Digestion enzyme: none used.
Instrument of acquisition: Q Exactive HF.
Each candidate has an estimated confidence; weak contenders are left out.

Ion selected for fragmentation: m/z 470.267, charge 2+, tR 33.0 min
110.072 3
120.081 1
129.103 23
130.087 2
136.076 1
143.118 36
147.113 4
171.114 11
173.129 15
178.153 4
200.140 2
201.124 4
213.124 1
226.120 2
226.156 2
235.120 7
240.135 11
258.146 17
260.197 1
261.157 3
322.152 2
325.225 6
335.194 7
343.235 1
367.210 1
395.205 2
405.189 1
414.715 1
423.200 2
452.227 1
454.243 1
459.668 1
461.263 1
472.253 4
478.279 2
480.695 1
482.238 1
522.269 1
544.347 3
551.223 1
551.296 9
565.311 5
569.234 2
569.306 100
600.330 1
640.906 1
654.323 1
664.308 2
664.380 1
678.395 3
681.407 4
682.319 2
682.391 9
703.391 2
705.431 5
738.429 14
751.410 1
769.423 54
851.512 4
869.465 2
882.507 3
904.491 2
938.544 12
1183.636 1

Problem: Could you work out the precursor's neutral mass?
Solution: M = (m/z − 1.00728) × 2 = 938.519 Da.

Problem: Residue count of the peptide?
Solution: 9 amino acid residues.

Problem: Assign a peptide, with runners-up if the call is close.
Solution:
#1 GLSIPHSTK: almost certain, 99%

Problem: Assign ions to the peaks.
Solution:
immonium H 110.072
y1-H2O 129.103
y1-NH3 130.087
a2 143.118
y1 147.113
b2 171.114
PH internal 235.120
b3-H2O 240.135
b3 258.146
PHS internal 322.152
y3 335.194
PHST internal 423.200
y4-H2O 454.243
precursor-H2O++ 461.263
y4 472.253
y5-H2O 551.296
y5 569.306
y6-H2O 664.380
y6 682.391
y7-H2O 751.410
y7 769.423
y8 882.507
Probable second peptide in the scan: SLGHGLINK (2+, m/z 469.77): b2 201.124, y2 261.157, b4 395.205, b5 452.227, y5 544.347, b6 565.311, b7 678.395, y6 681.407, y7 738.429, y8 851.512